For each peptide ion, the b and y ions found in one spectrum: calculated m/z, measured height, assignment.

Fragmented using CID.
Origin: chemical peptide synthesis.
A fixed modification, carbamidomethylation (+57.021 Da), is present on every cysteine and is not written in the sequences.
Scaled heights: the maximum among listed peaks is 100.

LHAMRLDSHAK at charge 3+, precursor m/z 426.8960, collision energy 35
514.77 (100) [y9++]
251.15 (32) [b2+]
583.30 (15) [y10++]
566.79 (11) [b10++]
531.27 (11) [b9++]
479.25 (10) [y8++]
442.24 (6) [y4+]
419.22 (6) [b7++]
413.73 (4) [y7++]
322.19 (4) [b3+]
178.11 (3) [y3++]
218.15 (3) [y2+]
147.11 (2) [y1+]
355.21 (1) [y3+]
462.74 (1) [b8++]
837.44 (1) [b7+]
227.12 (1) [b4++]
221.62 (1) [y4++]
305.17 (1) [b5++]
924.47 (1) [b8+]
279.14 (1) [y5++]
826.45 (1) [y7+]
453.23 (1) [b4+]
722.41 (1) [b6+]

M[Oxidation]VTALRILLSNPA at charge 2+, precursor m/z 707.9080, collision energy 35
1027.63 (100) [b9+]
1228.71 (97) [b11+]
914.55 (93) [b8+]
1114.67 (53) [b10+]
501.27 (48) [y5+]
388.18 (28) [y4+]
614.35 (24) [y6+]
614.86 (24) [b11++]
663.38 (24) [b12++]
301.15 (20) [y3+]
801.47 (14) [b7+]
514.32 (12) [b9++]
688.38 (6) [b6+]
1168.70 (6) [y11+]
883.54 (5) [y8+]
557.84 (4) [b10++]
996.62 (4) [y9+]
727.43 (3) [y7+]
532.28 (3) [b5+]
1067.66 (3) [y10+]
457.78 (2) [b8++]
247.11 (2) [b2+]
401.24 (1) [b7++]
348.16 (1) [b3+]
584.86 (1) [y11++]
419.20 (1) [b4+]
442.27 (1) [y8++]
534.33 (1) [y10++]
1267.77 (1) [y12+]
344.69 (1) [b6++]

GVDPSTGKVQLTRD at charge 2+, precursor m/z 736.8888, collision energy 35
601.33 (100) [y11++]
670.37 (11) [b13++]
658.84 (10) [y12++]
592.32 (8) [b12++]
632.34 (5) [y5+]
916.52 (4) [y8+]
552.80 (3) [y10++]
509.29 (2) [y9++]
1201.65 (2) [y11+]
504.28 (2) [y4+]
841.44 (2) [b9+]
1017.57 (2) [y9+]
859.50 (2) [y7+]
731.40 (2) [y6+]
557.26 (2) [b6+]
391.19 (2) [y3+]
614.28 (2) [b7+]
969.50 (2) [b10+]
708.38 (1) [y13++]
1104.60 (1) [y10+]
1082.58 (1) [b11+]
1316.68 (1) [y12+]
290.15 (1) [y2+]
456.21 (1) [b5+]
1183.63 (1) [b12+]
421.22 (1) [b9++]
272.12 (1) [b3+]
369.18 (1) [b4+]
742.37 (1) [b8+]
485.25 (1) [b10++]
430.25 (1) [y7++]

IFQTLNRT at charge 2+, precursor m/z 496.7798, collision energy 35
732.40 (100) [y6+]
604.34 (77) [y5+]
437.25 (50) [b7++]
390.21 (50) [y3+]
261.16 (38) [b2+]
366.70 (30) [y6++]
389.22 (26) [b3+]
503.29 (21) [y4+]
603.35 (19) [b5+]
276.17 (12) [y2+]
440.24 (11) [y7++]
879.47 (7) [y7+]
873.49 (6) [b7+]
490.27 (3) [b4+]
717.39 (3) [b6+]
252.15 (1) [y4++]

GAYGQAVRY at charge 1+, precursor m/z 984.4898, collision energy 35
803.42 (100) [b8+]
647.31 (17) [b7+]
548.25 (15) [b6+]
693.37 (14) [y6+]
349.15 (14) [b4+]
856.43 (10) [y7+]
508.29 (9) [y4+]
477.21 (9) [b5+]
437.25 (7) [y3+]
636.35 (5) [y5+]
927.47 (4) [y8+]
338.18 (4) [y2+]
292.13 (2) [b3+]

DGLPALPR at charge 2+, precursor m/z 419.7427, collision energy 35
553.35 (100) [y5+]
277.18 (70) [y5++]
286.14 (49) [b3+]
272.17 (2) [y2+]
333.72 (2) [y6++]
567.31 (2) [b6+]
385.26 (1) [y3+]
456.29 (1) [y4+]
173.06 (1) [b2+]
383.19 (1) [b4+]
454.23 (1) [b5+]
175.12 (1) [y1+]
666.43 (1) [y6+]
664.37 (1) [b7+]

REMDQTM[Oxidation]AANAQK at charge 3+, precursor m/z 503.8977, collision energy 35
490.20 (100) [b8++]
602.33 (92) [y6+]
682.29 (81) [b12++]
454.68 (75) [b7++]
425.71 (71) [y8++]
375.18 (64) [y7++]
531.29 (51) [y5+]
381.17 (45) [b6++]
460.25 (43) [y4+]
525.72 (38) [b9++]
660.28 (38) [b5+]
532.22 (37) [b4+]
618.26 (36) [b11++]
749.36 (32) [y7+]
761.32 (28) [b6+]
275.17 (17) [y2+]
417.19 (17) [b3+]
346.21 (15) [y3+]
582.74 (11) [b10++]
547.25 (11) [y10++]
330.64 (10) [b5++]
301.67 (9) [y6++]
908.36 (9) [b7+]
677.29 (8) [y12++]
850.41 (6) [y8+]
147.11 (5) [y1+]
1050.43 (3) [b9+]
286.15 (1) [b2+]
209.10 (1) [b3++]
266.15 (1) [y5++]
979.40 (1) [b8+]
1164.48 (1) [b10+]

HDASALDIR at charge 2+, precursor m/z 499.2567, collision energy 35
288.20 (100) [y2+]
710.31 (96) [b7+]
745.42 (23) [y7+]
253.09 (15) [b2+]
860.45 (14) [y8+]
674.38 (7) [y6+]
175.12 (3) [y1+]
324.13 (3) [b3+]
482.20 (3) [b5+]
595.28 (3) [b6+]
587.35 (2) [y5+]
411.16 (1) [b4+]
516.31 (1) [y4+]
403.23 (1) [y3+]
823.39 (1) [b8+]
412.20 (1) [b8++]
298.15 (1) [b6++]
355.66 (1) [b7++]
294.18 (1) [y5++]
241.60 (1) [b5++]